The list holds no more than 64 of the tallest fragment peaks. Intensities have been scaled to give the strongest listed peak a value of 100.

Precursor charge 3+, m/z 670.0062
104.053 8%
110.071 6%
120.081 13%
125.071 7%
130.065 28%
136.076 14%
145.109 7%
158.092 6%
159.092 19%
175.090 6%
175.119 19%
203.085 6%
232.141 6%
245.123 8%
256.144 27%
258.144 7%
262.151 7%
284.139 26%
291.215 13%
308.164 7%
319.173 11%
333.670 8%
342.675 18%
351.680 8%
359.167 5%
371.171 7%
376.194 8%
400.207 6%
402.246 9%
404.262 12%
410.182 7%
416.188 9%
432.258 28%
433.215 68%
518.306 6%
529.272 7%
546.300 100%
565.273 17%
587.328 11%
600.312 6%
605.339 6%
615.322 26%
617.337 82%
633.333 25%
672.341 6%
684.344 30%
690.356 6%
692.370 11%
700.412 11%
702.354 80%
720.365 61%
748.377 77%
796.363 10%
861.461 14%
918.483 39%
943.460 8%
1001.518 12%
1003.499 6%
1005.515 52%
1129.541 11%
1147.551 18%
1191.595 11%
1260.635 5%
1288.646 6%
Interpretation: (+144.10)-SSLNSSPWSGLMALGNSR
Reliability: confident
Molecular formula: C82[13C]3H138N25[15N]O28S | Bonds covered: 16 of 17 | Neutral mass: 2006.997 Da | Stretches of unproven order: A13-L14
Fragment ions: 104.053: imm(M), 145.109: tag ion, 158.092: y1-NH3, 159.092: imm(W), 175.090: int MA-CO, 175.119: y1, 203.085: int MA, 232.141: b1, 245.123: y2-NH3, 256.144: int PW-CO, 258.144: int SGL, 262.151: y2, 284.139: int PW, 319.173: b2, 359.167: y3-NH3, 371.171: int SPW, 376.194: y3, 404.262: a3, 416.188: y4-NH3, 432.258: b3, 433.215: y4, 518.306: a4, 529.272: b4-NH3, 546.300: b4, 600.312: y6-NH3, 605.339: a5, 615.322: b5-H2O, 617.337: y6, 633.333: b5, 692.370: a6, 702.354: b6-H2O, 720.365: b6, 748.377: y7, 861.461: y8, 918.483: y9, 1003.499: b8, 1005.515: y10, 1129.541: b10-H2O, 1147.551: b10, 1191.595: y11, 1260.635: b11, 1288.646: y12

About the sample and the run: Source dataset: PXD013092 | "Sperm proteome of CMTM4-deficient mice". Biological source: Mus musculus. The peptides result from digestion with trypsin. MS used: Q Exactive.